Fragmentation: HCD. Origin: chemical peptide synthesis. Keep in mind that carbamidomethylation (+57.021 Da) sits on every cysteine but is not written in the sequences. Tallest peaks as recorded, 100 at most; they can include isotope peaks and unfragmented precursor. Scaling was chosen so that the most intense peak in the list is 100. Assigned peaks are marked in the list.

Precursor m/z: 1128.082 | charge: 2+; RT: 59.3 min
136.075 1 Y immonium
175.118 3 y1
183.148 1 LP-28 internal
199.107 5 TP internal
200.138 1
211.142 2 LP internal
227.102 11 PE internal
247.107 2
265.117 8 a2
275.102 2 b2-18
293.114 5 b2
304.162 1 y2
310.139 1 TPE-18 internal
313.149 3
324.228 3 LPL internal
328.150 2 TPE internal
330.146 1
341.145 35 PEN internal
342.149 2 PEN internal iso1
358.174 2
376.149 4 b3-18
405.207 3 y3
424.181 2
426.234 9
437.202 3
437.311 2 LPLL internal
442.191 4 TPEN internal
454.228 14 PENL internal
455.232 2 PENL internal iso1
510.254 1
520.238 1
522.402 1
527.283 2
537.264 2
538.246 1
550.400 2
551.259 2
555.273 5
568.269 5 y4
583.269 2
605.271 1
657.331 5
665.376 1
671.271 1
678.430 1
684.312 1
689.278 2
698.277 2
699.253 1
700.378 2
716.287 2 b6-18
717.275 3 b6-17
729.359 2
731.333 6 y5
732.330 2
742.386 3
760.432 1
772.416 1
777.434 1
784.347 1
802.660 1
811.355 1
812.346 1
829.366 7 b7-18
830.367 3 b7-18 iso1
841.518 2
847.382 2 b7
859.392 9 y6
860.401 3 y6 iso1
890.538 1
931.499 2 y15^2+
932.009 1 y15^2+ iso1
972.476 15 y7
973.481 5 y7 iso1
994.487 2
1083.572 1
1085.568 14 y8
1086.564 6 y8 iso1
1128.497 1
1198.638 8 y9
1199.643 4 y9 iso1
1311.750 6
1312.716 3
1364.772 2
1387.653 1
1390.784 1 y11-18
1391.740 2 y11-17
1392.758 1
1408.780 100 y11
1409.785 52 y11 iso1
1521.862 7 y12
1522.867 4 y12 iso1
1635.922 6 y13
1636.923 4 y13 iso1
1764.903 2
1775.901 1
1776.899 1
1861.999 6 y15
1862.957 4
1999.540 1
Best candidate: EYTPENLPLLLLQYYTER (0.99)
PTMs: none; Theoretical neutral mass: 2254.1522 Da; Explained intensity: 78%